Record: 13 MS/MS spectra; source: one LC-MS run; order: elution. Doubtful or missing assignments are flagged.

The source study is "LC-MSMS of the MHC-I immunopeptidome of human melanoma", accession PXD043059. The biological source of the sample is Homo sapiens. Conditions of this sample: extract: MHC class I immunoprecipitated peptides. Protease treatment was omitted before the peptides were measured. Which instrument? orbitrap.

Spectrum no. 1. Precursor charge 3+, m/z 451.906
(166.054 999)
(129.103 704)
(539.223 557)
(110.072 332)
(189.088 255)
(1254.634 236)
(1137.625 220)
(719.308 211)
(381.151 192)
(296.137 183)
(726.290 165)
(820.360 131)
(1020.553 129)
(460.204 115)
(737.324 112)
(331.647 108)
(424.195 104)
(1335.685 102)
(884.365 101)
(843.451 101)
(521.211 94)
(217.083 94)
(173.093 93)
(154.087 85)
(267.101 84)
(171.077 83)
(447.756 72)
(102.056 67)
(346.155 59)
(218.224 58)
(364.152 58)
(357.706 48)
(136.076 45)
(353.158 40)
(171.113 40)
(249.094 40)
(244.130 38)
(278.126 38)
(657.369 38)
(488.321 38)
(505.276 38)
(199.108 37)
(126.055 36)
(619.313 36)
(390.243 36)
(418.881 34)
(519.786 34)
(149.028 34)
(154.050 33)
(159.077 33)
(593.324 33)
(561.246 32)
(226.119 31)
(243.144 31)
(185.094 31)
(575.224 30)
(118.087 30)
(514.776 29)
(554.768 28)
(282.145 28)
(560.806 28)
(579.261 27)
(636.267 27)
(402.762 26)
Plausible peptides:
  SEKDDKYKNKV - almost certain
Labelled peaks: 118.087 [y1], 488.321 [y4], 390.243 [y6++], 447.756 [y7++], 505.276 [y8++], 1137.625 [y9], 217.083 [b2], 173.093 [b3++], 460.204 [b4], 575.224 [b5], 554.768 [b9++], 560.806 [y9-NH3++], 189.088 [a2], 102.056 [imm. E], 136.076 [imm. Y]

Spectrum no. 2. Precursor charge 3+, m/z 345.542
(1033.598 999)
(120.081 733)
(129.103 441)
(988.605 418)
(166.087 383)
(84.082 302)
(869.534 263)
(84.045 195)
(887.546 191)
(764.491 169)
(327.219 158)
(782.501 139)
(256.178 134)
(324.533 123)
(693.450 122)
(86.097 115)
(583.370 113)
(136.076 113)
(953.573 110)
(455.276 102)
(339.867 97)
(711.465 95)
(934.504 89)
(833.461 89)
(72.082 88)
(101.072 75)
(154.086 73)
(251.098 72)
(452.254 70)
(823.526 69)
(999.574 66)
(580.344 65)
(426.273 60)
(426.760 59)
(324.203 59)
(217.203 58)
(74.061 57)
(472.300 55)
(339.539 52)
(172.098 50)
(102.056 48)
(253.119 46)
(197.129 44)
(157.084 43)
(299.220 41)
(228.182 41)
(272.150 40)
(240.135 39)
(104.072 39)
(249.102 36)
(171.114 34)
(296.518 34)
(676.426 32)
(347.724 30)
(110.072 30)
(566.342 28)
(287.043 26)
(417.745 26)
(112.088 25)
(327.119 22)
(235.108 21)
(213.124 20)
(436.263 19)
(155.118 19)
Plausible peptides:
  RVAQKKASF - almost certain
Labelled peaks: 166.087 [y1], 253.119 [y2], 452.254 [y4], 580.344 [y5], 256.178 [b2], 327.219 [b3], 455.276 [b4], 583.370 [b5], 711.465 [b6], 782.501 [b7], 869.534 [b8], 235.108 [y2-H2O], 566.342 [b5-NH3], 693.450 [b6-H2O], 347.724 [b6-NH3++], 764.491 [b7-H2O], 426.760 [b8-NH3++], 228.182 [a2], 299.220 [a3], 339.539 [p-H2O+++], 339.867 [p-NH3+++], 171.114 [internal VA], 72.082 [imm. V], 84.045 [imm. Q-NH3], 84.082 [imm. K-NH3], 101.072 [imm. Q], 112.088 [imm. R-NH3], 120.081 [imm. F]

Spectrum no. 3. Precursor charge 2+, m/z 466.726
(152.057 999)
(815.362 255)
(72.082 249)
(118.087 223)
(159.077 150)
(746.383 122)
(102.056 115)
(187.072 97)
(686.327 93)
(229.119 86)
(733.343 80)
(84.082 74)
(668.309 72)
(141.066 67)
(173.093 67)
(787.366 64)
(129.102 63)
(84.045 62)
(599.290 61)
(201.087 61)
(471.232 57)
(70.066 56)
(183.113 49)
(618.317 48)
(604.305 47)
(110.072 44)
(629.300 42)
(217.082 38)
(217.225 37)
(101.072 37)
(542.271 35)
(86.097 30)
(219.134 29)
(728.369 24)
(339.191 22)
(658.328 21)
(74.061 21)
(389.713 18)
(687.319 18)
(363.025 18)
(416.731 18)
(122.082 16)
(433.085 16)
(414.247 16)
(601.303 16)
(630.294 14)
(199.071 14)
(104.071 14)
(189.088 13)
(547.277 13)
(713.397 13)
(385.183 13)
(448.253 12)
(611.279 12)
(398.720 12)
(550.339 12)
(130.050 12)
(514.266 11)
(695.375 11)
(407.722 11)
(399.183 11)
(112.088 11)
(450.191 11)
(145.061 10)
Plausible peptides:
  GEQRAGSEV - almost certain
Labelled peaks: 118.087 [y1], 618.317 [y6], 746.383 [y7], 187.072 [b2], 471.232 [b4], 542.271 [b5], 599.290 [b6], 686.327 [b7], 815.362 [b8], 229.119 [y2-H2O], 601.303 [y6-NH3], 728.369 [y7-H2O], 668.309 [b7-H2O], 399.183 [b8-H2O++], 159.077 [a2], 658.328 [a7], 72.082 [imm. V], 84.045 [imm. E-H2O], 101.072 [imm. Q], 102.056 [imm. E], 112.088 [imm. R-NH3]

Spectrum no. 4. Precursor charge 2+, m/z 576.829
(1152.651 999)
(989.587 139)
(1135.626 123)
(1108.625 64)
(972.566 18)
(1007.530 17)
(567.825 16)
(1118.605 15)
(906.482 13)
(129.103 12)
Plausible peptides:
  KTNLRRTTY - about even
Labelled peaks: 906.482 [y7-NH3], 1007.530 [y8-NH3], 567.825 [p-H2O++], 1152.651 [p]

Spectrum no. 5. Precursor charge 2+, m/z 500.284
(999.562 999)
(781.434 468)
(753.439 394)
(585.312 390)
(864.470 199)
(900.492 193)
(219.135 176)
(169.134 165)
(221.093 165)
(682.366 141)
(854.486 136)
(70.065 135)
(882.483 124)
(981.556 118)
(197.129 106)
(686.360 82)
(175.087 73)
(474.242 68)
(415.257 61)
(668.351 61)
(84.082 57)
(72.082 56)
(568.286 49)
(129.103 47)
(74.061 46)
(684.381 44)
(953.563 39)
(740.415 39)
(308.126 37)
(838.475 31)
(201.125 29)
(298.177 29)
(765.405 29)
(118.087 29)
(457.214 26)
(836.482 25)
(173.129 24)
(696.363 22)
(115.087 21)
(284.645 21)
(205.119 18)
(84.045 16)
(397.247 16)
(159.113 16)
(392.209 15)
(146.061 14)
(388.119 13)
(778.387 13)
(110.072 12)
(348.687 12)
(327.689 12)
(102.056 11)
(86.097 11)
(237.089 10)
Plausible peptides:
  RENGKPVTV - almost certain
Labelled peaks: 118.087 [y1], 219.135 [y2], 415.257 [y4], 457.214 [b4], 585.312 [b5], 682.366 [b6], 781.434 [b7], 882.483 [b8], 201.125 [y2-H2O], 397.247 [y4-H2O], 568.286 [b5-NH3], 284.645 [b5-NH3++], 864.470 [b8-H2O], 753.439 [a7], 854.486 [a8], 999.562 [p], 298.177 [internal PVT], 70.065 [imm. P], 72.082 [imm. V], 74.061 [imm. T], 84.045 [imm. E-H2O], 84.082 [imm. K-NH3], 102.056 [imm. E]

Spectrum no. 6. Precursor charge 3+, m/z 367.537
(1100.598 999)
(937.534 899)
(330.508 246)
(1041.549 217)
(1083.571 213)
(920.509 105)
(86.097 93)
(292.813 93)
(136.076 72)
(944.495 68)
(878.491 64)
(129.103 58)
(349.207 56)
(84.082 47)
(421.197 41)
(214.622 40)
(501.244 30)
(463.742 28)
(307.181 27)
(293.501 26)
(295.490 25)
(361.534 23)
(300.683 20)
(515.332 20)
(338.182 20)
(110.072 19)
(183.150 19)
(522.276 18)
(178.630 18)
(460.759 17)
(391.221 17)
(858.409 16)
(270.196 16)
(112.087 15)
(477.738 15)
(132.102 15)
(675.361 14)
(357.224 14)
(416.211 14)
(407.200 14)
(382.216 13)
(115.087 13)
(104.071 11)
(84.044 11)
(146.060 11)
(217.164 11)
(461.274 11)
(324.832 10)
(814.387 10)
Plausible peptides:
  RLSSRYRY - highly likely
Labelled peaks: 338.182 [y2], 501.244 [y3], 416.211 [y6++], 944.495 [y7], 270.196 [b2], 357.224 [b3], 300.683 [b5++], 382.216 [b6++], 814.387 [y6-NH3], 407.200 [y6-H2O++], 463.742 [y7-H2O++], 361.534 [p-H2O+++], 1100.598 [p], 86.097 [imm. L/I], 112.087 [imm. R-NH3], 136.076 [imm. Y]

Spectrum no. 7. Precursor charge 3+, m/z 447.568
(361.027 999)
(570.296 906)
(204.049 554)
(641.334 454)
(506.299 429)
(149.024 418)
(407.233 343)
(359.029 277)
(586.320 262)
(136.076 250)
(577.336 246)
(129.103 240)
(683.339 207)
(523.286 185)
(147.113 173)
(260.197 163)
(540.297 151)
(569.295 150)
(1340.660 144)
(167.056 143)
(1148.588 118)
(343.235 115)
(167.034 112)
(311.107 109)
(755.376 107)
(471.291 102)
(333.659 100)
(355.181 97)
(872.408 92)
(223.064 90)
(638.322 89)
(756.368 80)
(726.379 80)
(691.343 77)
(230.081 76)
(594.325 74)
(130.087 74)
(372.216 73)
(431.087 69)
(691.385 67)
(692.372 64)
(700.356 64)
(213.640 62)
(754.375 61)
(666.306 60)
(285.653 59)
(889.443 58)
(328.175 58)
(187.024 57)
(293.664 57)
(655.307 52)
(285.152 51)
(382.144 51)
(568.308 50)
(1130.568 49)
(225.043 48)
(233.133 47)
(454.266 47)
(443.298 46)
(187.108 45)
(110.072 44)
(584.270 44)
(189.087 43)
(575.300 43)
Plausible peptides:
  KKDVDNAYM(ox)IK - almost certain
Labelled peaks: 147.113 [y1], 260.197 [y2], 407.233 [y3], 570.296 [y4], 285.653 [y4++], 641.334 [y5], 755.376 [y6], 129.103 [b2++], 471.291 [b4], 586.320 [b5], 293.664 [b5++], 130.087 [y1-NH3], 343.235 [y3-CH4SO], 506.299 [y4-CH4SO], 577.336 [y5-CH4SO], 454.266 [b4-NH3], 568.308 [b5-H2O], 569.295 [b5-NH3], 285.152 [b5-NH3++], 683.339 [b6-NH3], 754.375 [b7-NH3], 443.298 [a4], 382.144 [internal AYM(ox)], 136.076 [imm. Y]

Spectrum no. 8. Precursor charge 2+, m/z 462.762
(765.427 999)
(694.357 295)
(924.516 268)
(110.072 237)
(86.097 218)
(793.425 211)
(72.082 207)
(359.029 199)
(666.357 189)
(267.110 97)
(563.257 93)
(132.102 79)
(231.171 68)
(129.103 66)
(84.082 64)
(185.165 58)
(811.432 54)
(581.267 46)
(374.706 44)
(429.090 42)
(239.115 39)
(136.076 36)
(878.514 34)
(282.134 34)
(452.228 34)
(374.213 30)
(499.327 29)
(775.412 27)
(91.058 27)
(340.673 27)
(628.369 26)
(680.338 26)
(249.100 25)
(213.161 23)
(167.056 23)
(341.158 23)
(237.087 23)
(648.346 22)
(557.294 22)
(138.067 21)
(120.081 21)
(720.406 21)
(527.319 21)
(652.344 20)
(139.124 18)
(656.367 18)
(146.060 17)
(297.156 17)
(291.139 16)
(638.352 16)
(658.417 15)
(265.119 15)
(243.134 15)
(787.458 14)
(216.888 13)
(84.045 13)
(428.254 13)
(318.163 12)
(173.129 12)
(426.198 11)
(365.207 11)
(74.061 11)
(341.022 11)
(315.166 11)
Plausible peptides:
  HEGKELVI - almost certain
Labelled peaks: 132.102 [y1], 231.171 [y2], 658.417 [y6], 787.458 [y7], 267.110 [b2], 452.228 [b4], 581.267 [b5], 291.139 [b5++], 694.357 [b6], 793.425 [b7], 213.161 [y2-H2O], 249.100 [b2-H2O], 563.257 [b5-H2O], 282.134 [b5-H2O++], 775.412 [b7-H2O], 239.115 [a2], 666.357 [a6], 765.427 [a7], 924.516 [p], 297.156 [internal EGK-H2O], 315.166 [internal EGK], 428.254 [internal GKEL], 72.082 [imm. V], 84.045 [imm. E-H2O], 84.082 [imm. K-NH3], 86.097 [imm. L/I], 110.072 [imm. H]

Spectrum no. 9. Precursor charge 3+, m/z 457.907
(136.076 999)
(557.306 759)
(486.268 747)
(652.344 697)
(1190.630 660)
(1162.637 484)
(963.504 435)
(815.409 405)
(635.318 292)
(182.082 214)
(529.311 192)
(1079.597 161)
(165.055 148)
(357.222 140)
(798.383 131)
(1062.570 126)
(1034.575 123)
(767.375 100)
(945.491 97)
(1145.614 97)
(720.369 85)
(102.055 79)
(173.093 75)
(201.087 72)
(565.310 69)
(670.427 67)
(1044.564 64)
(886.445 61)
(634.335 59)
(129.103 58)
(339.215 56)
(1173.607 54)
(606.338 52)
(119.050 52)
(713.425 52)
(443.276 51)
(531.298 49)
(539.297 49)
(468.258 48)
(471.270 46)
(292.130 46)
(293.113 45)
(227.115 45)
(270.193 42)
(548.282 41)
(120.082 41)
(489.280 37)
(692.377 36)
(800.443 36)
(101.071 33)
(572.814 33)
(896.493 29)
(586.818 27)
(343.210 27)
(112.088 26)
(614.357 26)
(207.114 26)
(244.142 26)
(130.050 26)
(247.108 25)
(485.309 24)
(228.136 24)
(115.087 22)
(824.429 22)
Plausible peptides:
  RLSEAYSRVQY - almost certain
Labelled peaks: 182.082 [y1], 565.310 [y4], 652.344 [y5], 815.409 [y6], 886.445 [y7], 270.193 [b2], 357.222 [b3], 486.268 [b4], 557.306 [b5], 720.369 [b6], 963.504 [b8], 1062.570 [b9], 1190.630 [b10], 292.130 [y2-H2O], 293.113 [y2-NH3], 548.282 [y4-NH3], 634.335 [y5-H2O], 635.318 [y5-NH3], 798.383 [y6-NH3], 339.215 [b3-H2O], 468.258 [b4-H2O], 539.297 [b5-H2O], 945.491 [b8-H2O], 1044.564 [b9-H2O], 1173.607 [b10-NH3], 586.818 [b10-H2O++], 529.311 [a5], 692.377 [a6], 1034.575 [a9], 1162.637 [a10], 173.093 [internal EA-CO], 201.087 [internal EA], 228.136 [internal VQ], 244.142 [internal SR], 343.210 [internal SRV], 471.270 [internal SRVQ], 101.071 [imm. Q], 102.055 [imm. E], 112.088 [imm. R-NH3], 136.076 [imm. Y]

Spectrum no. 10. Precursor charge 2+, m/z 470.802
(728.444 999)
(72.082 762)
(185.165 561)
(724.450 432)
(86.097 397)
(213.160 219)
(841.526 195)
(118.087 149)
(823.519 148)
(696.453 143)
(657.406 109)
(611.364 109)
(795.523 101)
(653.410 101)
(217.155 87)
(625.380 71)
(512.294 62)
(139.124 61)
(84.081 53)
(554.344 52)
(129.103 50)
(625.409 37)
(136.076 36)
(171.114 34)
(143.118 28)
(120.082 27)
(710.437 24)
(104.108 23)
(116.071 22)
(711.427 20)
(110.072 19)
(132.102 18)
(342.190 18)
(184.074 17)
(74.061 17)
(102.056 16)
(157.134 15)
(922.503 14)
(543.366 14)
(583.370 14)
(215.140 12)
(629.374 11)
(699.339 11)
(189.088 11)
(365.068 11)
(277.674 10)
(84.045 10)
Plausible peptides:
  VLANRVAVV - almost certain
Labelled peaks: 118.087 [y1], 217.155 [y2], 543.366 [y5], 657.406 [y6], 728.444 [y7], 841.526 [y8], 213.160 [b2], 554.344 [b5], 277.674 [b5++], 653.410 [b6], 724.450 [b7], 823.519 [b8], 185.165 [a2], 696.453 [a7], 795.523 [a8], 143.118 [internal VA-CO], 171.114 [internal VA], 342.190 [internal ANR], 72.082 [imm. V], 86.097 [imm. L/I]

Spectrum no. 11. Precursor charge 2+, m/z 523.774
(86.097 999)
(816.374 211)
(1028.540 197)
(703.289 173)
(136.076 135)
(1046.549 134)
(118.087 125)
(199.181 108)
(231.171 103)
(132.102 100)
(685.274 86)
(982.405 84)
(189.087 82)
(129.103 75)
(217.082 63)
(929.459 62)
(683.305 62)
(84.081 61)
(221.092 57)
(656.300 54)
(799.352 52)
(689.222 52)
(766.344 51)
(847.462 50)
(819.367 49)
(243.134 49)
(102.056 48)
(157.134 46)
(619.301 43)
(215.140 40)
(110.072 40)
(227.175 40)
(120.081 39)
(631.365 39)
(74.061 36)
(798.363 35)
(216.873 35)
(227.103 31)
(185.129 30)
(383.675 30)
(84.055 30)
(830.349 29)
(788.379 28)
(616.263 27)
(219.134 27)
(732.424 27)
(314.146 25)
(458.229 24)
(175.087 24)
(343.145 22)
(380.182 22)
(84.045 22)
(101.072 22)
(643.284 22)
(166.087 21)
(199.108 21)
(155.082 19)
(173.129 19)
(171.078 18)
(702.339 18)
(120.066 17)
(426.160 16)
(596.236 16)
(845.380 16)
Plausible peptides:
  KEDENSLLV - almost certain
Labelled peaks: 118.087 [y1], 231.171 [y2], 616.263 [b5], 703.289 [b6], 816.374 [b7], 929.459 [b8], 685.274 [b6-H2O], 343.145 [b6-H2O++], 798.363 [b7-H2O], 799.352 [b7-NH3], 788.379 [a7], 199.181 [internal LL-CO], 227.175 [internal LL], 84.045 [imm. E-H2O], 84.081 [imm. K-NH3], 86.097 [imm. L/I], 102.056 [imm. E]

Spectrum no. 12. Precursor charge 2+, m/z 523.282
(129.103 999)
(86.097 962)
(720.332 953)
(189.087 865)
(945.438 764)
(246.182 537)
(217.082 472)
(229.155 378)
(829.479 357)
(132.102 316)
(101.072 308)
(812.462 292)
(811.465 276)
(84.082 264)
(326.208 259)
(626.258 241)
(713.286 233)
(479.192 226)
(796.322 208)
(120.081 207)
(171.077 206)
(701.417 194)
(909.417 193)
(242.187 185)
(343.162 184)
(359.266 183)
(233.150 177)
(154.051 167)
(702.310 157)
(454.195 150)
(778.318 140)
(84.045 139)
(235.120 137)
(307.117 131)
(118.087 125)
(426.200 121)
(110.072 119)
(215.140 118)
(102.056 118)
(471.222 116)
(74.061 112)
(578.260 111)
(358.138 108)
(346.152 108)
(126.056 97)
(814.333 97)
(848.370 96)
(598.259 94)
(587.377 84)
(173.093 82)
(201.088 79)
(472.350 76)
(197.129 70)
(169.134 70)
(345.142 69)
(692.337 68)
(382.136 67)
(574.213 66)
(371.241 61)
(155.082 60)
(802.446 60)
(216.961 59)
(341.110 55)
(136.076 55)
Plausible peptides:
  SEQNDILKV - almost certain
Labelled peaks: 118.087 [y1], 246.182 [y2], 359.266 [y3], 472.350 [y4], 587.377 [y5], 701.417 [y6], 829.479 [y7], 217.082 [b2], 345.142 [b3], 574.213 [b5], 229.155 [y2-NH3], 811.465 [y7-H2O], 189.087 [a2], 343.162 [internal NDI], 358.138 [internal QND], 471.222 [internal QNDI], 84.045 [imm. E-H2O], 84.082 [imm. K-NH3], 86.097 [imm. L/I], 101.072 [imm. Q], 102.056 [imm. E]

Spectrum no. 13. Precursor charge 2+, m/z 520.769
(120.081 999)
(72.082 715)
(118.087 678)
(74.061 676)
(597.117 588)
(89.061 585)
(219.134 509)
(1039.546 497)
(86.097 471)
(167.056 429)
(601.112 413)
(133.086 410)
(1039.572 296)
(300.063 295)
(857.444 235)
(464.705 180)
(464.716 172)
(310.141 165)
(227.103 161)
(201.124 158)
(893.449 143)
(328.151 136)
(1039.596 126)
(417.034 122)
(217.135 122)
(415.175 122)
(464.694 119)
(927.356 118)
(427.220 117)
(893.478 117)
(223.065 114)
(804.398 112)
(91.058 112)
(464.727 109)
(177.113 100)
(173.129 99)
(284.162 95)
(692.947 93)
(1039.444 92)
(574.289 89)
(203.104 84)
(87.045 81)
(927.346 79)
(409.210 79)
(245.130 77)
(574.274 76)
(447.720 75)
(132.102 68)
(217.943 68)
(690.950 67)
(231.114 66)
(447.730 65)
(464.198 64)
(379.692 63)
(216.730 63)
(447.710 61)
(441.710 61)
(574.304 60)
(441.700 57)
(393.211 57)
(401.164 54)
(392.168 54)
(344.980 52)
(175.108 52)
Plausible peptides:
  FPETVFTTV - almost certain
Labelled peaks: 118.087 [y1], 219.134 [y2], 245.130 [b2], 574.289 [b5], 201.124 [y2-H2O], 804.398 [b7-H2O], 217.135 [a2], 310.141 [internal PET-H2O], 328.151 [internal PET], 427.220 [internal PETV], 72.082 [imm. V], 74.061 [imm. T], 120.081 [imm. F]